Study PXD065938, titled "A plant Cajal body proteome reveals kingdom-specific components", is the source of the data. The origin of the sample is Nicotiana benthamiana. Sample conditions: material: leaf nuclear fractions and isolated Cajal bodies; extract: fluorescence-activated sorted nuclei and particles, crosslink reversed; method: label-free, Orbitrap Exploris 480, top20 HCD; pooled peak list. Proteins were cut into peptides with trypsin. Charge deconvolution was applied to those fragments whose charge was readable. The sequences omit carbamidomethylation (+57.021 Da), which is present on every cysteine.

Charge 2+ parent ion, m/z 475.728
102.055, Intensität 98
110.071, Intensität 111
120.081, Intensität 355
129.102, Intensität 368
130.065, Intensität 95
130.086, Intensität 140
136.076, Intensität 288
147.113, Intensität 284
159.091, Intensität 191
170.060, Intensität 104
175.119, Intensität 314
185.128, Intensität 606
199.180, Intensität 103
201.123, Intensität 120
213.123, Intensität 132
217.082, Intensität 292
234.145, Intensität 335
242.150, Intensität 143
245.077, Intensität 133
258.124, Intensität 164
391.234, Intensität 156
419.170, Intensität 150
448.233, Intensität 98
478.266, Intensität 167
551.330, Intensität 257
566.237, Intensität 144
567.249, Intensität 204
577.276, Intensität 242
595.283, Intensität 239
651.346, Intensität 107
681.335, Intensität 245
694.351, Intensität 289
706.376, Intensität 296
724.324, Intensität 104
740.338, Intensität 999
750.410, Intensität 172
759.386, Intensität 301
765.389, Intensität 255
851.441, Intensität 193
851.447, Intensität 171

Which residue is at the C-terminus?
Lysine (K)

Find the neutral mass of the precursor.
From (m/z − 1.00728) × 2 we get 949.441 Da.

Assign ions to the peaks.
y1 (147.113); y3 (391.234); y4 (478.266); y6 (706.376); b2 (245.077); y1-H2O (129.102); y1-NH3 (130.086); a2 (217.082); E immonium (102.055); F immonium (120.081)

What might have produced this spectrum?
DEDISPFK
Confidence: 0.98
Next best: none

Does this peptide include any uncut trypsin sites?
It has none.

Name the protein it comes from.
Replication factor C subunit 1 (LOC104236918, A0A1U7XHY1, Nicotiana sylvestris), residues 638 to 645; it is shared, with other genes numbering 2.

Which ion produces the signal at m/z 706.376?
The ion y6 accounts for m/z 706.376: the last 6 residues (DISPFK), charge 1+.